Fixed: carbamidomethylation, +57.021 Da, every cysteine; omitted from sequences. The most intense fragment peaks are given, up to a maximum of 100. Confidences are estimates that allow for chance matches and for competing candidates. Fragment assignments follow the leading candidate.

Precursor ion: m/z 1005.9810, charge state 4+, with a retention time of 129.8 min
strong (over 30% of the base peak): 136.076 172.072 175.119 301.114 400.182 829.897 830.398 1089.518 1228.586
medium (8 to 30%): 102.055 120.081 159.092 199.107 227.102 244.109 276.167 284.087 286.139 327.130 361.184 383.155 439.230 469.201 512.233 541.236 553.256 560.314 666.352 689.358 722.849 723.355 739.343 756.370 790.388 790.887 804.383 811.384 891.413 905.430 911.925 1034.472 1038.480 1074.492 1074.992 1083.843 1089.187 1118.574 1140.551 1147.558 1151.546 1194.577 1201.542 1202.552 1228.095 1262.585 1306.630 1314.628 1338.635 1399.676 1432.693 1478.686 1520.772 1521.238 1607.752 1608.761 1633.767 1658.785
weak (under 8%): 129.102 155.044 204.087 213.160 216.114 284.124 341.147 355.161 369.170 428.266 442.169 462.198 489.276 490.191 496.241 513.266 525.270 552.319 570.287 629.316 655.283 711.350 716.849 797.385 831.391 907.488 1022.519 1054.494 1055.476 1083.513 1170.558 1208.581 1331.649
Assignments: 175.119 (y1+ +R) | 361.184 (y3+ +AD) | 489.276 (y4+ +K) | 560.314 (y5+ +A) | 689.358 (y6+ +E) | 804.383 (y7+ +D) | 905.430 (y8+ +T) | 1034.472 (y9+ +E) | 1147.558 (y10+ +L) | 1262.585 (y11+ +D) | 1432.693 (y13+ +GI) | 716.849 (y13++) | 1658.785 (y15+ +PE) | 829.897 (y15++) | 1074.492 (y19++) | 1089.187 (y28+++) | 172.072 (b2+ +NG) | 301.114 (b3+ +E) | 400.182 (b4+ +V) | 513.266 (b5+ +L) | 570.287 (b6+ +G) | 756.370 (b7+ +W) | 1170.558 (y21-H2O++) | 155.044 (b2-NH3+) | 284.087 (b3-NH3+) | 383.155 (b4-NH3+) | 496.241 (b5-NH3+) | 553.256 (b6-NH3+) | 739.343 (b7-NH3+) | 199.107 (int. PE-CO) | 213.160 (int. VL) | 216.114 (int. GW-CO) | 227.102 (int. PE) | 244.109 (int. GW) | 284.124 (int. PEG) | 286.139 (int. GEV) | 327.130 (int. PDN) | 341.147 (int. PEN) | 469.201 (int. PENQ) | 490.191 (int. PDNY) | 512.233 (int. PEGID) | 655.283 (int. PENQW) | 811.384 (int. PENQWR) | 102.055 (E immonium) | 136.076 (Y immonium) | 159.092 (W immonium) | 830.398 (y15++ iso1) | 1074.992 (y19++ iso1)
First choice: NGEVLGWPENQWRPPLPDNYPEGIDLETDEAKADR
ID confidence: 0.99
Lower-ranked matches: none
Monoisotopic mass: 4019.8926 Da; Error: +0.6 ppm; Matched intensity: 59%; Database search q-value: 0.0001; Measured neutral mass: 4019.895 Da; Order taken from the database: N1-G2, P8-L16, P17-Y20, P21-E22, G23-I24, A33-D34

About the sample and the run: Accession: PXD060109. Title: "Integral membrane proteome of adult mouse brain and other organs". Organism(s): Mus musculus. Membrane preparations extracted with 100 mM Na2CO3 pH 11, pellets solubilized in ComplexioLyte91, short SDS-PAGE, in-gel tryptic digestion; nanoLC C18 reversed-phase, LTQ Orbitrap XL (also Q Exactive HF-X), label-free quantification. Sample conditions: genotype: wild type; material: intestine; extract: integral membrane fraction (carbonate-extracted); time: adult. The proteins underwent trypsin digestion.